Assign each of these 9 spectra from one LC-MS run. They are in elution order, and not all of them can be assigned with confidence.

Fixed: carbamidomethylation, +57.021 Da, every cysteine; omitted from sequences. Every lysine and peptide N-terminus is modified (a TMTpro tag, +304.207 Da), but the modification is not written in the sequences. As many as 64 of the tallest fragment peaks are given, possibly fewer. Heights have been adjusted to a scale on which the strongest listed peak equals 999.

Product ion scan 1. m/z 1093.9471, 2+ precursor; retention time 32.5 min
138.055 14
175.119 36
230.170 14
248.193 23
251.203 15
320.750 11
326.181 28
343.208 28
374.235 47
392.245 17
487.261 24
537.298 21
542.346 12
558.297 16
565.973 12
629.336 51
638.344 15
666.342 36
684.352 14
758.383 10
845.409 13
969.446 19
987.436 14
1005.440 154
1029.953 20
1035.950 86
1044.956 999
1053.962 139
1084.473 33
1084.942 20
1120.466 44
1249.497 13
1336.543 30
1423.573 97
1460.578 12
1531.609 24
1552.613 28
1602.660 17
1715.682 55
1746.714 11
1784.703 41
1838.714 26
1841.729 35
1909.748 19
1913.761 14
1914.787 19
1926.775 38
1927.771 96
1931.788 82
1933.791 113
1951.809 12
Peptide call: S[+79.9663]YESSEDCSEAAGSPAR
Conf.: near certain, 99%
Modifications: phosphorylation on S1 | Formula: C78[13C]7H133N22[15N]2O39PS | Precursor error: +0.0 ppm | Source protein: RNA demethylase ALKBH5 (ALKBH5, Q6P6C2) | Species: Homo sapiens
Marked peaks: 1044.96 precursor-H3PO4++; 1005.44 y10; 1423.57 y14; 1715.68 y16; 629.34 y7; 1120.47 y11; 666.34 b3-H3PO4; 175.12 y1; 1084.47 b7-H3PO4; 1336.54 y13; 326.18 y3-NH3; 1552.61 y15; 343.21 y3; 1531.61 b11-H3PO4; 487.26 y5; 537.30 b2-H3PO4; 1084.94 precursor-H2O++; 969.45 b6-H3PO4; 1914.79 b16-H3PO4; 1602.66 b12-H3PO4; 558.30 y6; 987.44 y10-H2O; 845.41 y9; 1249.50 y12; 1460.58 b10-H3PO4; 1746.71 b14-H3PO4; 758.38 y8

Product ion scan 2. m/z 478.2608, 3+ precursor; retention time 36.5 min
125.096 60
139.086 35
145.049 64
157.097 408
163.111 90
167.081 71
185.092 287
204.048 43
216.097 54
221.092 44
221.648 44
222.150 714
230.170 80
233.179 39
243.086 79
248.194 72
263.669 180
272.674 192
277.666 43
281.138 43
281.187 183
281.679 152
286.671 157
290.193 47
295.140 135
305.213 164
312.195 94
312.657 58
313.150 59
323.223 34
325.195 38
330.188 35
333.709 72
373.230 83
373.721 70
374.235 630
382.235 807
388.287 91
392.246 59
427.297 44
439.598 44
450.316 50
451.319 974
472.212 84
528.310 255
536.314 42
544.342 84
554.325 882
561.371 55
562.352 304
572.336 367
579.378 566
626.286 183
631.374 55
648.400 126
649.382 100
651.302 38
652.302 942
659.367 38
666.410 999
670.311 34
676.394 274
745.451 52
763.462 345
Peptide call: S[+79.9663]PTPSQK
Conf.: near certain, 99%
Modifications: phosphorylation on S1 | Formula: C47[13C]14H104N11[15N]4O21P | Precursor error: -1.0 ppm | Source protein: E3 ubiquitin-protein ligase PDZRN3 (PDZRN3, Q9UPQ7) | Species: Homo sapiens
Marked peaks: 666.41 y3; 451.32 y1; 652.30 b3-H2O; 382.24 y4++; 579.38 y2; 157.10 internal PS-CO; 572.34 b3-H3PO4; 763.46 y4; 562.35 y2-NH3; 185.09 internal PS; 305.21 whole tag; 281.68 y2-NH3++; 295.14 internal PSQ-H2O; 648.40 y3-H2O; 649.38 y3-NH3; 472.21 b1; 373.23 y4-H2O++; 333.71 y3++; 167.08 internal PS-H2O; 373.72 y4-NH3++; 313.15 internal PSQ; 561.37 y2-H2O; 216.10 internal SQ; 745.45 y4-H2O; 290.19 y2++; 325.20 y3-NH3++; 670.31 b3

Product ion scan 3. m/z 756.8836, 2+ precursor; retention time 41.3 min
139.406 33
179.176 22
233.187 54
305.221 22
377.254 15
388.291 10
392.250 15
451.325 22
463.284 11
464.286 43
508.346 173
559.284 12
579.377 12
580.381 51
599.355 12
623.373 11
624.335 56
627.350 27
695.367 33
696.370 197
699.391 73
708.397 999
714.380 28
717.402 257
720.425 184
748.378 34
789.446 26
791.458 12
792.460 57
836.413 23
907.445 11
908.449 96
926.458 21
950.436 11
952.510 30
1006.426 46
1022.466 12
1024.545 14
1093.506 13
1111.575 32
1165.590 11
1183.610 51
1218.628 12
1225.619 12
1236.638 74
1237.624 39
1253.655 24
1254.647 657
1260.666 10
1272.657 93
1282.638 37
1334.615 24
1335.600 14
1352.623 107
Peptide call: no reliable match

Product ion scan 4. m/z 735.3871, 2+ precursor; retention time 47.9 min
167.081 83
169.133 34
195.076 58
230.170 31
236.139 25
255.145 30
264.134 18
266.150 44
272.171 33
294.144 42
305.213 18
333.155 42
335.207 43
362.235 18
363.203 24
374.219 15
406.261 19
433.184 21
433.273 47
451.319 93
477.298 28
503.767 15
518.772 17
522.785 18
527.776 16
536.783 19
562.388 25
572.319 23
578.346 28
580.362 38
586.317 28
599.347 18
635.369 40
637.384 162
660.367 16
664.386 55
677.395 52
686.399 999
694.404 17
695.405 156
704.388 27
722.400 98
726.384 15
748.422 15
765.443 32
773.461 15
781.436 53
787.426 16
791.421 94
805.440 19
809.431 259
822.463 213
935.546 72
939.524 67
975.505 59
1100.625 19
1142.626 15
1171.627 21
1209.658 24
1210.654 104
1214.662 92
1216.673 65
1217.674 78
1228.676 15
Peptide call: GAPS[+79.9663]ITSVTPR
Conf.: likely, 75%
Marked peaks: 686.40 precursor-H3PO4++; 939.52 y9-H3PO4; 433.27 b2; 272.17 y2; 255.15 y2-NH3; 1100.63 b9-H3PO4; 362.24 b1; 305.21 whole tag; 599.35 b4-H3PO4; 660.37 y6; 726.38 precursor-H2O++

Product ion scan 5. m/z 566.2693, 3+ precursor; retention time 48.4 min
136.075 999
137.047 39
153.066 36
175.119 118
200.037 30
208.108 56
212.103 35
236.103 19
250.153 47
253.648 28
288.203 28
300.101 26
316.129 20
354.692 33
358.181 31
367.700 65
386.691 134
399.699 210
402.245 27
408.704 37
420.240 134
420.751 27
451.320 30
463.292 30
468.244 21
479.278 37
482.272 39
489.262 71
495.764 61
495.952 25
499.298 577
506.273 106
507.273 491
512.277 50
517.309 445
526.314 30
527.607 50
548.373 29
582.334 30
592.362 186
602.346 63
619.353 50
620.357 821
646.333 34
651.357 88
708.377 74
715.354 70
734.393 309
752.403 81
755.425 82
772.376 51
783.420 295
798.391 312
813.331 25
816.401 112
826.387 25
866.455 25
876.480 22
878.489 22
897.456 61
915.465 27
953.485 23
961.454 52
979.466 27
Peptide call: DSLYTS[+79.9663]M[+15.9949]PNLR
Conf.: near certain, 98%
Modifications: phosphorylation on S6 and oxidation on M7 | Formula: C63[13C]7H115N16[15N]2O26PS | Precursor error: -0.2 ppm | Source protein: Adhesion G protein-coupled receptor L2 (ADGRL2, O95490) | Species: Homo sapiens
Marked peaks: 136.08 Y immonium; 620.36 b3; 499.30 y4; 507.27 b2; 783.42 b4; 592.36 a3; 420.24 b1; 175.12 y1; 816.40 y7-H3PO4; 755.43 a4; 489.26 b2-H2O; 715.35 y6-H3PO4; 602.35 b3-H2O; 250.15 y4++; 482.27 y4-NH3; 479.28 a2; 408.70 y7-H3PO4++; 212.10 internal PN; 646.33 y5; 358.18 y6-H3PO4++; 582.33 y5-CH4SO; 288.20 y2; 979.47 y8-H3PO4; 402.25 y3; 866.46 b5-H2O; 813.33 y6; 953.49 b6-H3PO4

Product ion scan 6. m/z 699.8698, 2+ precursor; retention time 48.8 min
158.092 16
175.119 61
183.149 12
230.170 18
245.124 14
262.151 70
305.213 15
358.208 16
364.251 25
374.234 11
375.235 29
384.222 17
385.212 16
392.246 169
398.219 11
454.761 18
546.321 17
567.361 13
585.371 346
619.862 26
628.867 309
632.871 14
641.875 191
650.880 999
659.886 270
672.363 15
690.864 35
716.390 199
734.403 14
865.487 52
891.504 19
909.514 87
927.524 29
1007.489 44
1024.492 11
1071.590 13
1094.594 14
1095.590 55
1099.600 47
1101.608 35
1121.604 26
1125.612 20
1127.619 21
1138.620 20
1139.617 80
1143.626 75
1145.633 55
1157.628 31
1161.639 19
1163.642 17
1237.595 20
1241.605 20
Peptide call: SPGTS[+79.9663]PLLSR
Conf.: very likely, 95%
Modifications: phosphorylation on S5 | Formula: C51[13C]7H101N14[15N]2O21P | Precursor error: +0.7 ppm | Source protein: La-related protein 6 (LARP6, Q9BRS8) | Species: Homo sapiens
Marked peaks: 650.88 precursor-H3PO4++; 585.37 y5; 716.39 b5-H3PO4; 392.25 b1; 909.51 y9-H3PO4; 262.15 y2; 175.12 y1; 1007.49 y9; 690.86 precursor-H2O++; 375.24 y3; 364.25 a1; 546.32 b3; 158.09 y1-NH3; 358.21 y3-NH3; 305.21 whole tag; 245.12 y2-NH3; 567.36 y5-H2O

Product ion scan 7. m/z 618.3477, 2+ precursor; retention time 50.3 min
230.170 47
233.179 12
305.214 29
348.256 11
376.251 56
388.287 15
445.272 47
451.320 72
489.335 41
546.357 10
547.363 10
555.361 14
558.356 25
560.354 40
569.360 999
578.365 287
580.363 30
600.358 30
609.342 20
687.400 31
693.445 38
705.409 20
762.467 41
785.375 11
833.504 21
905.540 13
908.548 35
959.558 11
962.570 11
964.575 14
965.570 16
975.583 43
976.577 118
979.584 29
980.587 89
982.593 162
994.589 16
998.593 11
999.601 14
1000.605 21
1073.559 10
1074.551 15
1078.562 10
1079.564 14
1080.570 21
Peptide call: no reliable match

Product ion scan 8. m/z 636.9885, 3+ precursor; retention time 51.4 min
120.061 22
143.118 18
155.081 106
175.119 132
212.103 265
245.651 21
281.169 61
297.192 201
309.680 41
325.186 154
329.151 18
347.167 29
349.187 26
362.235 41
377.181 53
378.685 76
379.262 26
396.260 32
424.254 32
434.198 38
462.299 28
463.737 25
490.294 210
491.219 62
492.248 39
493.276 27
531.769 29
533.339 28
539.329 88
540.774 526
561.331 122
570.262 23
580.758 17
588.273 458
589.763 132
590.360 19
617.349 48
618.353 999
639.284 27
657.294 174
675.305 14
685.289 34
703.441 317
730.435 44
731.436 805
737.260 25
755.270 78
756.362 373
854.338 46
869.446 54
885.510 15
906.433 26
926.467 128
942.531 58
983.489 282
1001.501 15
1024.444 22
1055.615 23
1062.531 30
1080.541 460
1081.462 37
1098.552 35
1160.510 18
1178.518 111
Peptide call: GQAGLPGGLVS[+79.9663]PGSGDR
Conf.: near certain, 99%
Modifications: phosphorylation on S11 | Formula: C71[13C]7H131N22[15N]2O29P | Precursor error: +0.5 ppm | Source protein: Junctional cadherin 5-associated protein (JCAD, Q9P266) | Species: Homo sapiens
Marked peaks: 618.35 b4; 731.44 b5; 540.77 y12-H3PO4++; 1080.54 y12-H3PO4; 588.27 y6; 756.36 y8-H3PO4; 703.44 a5; 983.49 y11-H3PO4; 212.10 internal PGG; 490.29 b2; 657.29 y7-H3PO4; 325.19 internal GLPG; 589.76 y12++; 175.12 y1; 926.47 y10-H3PO4; 561.33 b3; 1178.52 y12; 155.08 internal PG; 755.27 y7; 378.69 y8-H3PO4++; 491.22 y5; 942.53 b8; 869.45 y9-H3PO4; 854.34 y8; 362.24 b1; 492.25 y11-H3PO4++; 434.20 y4; 1081.46 y11; 424.25 internal PGGLV; 347.17 y3; 533.34 a3; 462.30 a2; 737.26 y7-H2O; 463.74 y10-H3PO4++; 570.26 y6-H2O; 1055.62 b9; 1024.44 y10; 590.36 a4; 1160.51 y12-H2O; 580.76 y12-H2O++; 885.51 b7

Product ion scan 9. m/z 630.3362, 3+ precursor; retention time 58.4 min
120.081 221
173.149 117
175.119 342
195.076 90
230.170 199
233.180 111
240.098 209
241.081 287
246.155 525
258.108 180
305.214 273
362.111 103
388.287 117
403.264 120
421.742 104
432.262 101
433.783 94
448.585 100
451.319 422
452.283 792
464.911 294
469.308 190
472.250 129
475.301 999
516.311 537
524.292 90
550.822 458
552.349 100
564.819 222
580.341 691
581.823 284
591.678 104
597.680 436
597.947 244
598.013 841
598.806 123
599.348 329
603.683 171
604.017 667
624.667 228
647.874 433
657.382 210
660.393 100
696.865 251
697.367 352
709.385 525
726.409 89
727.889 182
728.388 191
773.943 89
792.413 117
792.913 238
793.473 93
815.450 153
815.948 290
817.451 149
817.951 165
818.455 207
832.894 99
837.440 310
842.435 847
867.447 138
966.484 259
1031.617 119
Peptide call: not identified

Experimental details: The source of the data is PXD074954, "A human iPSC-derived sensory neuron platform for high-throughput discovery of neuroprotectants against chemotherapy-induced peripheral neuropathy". Taxon: Homo sapiens. Recorded for this sample: run type: fraction series; extract: Fe-NTA phosphopeptide enrichment; fraction: 6. Digestion of the proteins employed trypsin. The spectra come from Orbitrap Ascend, and fragmentation was by HCD.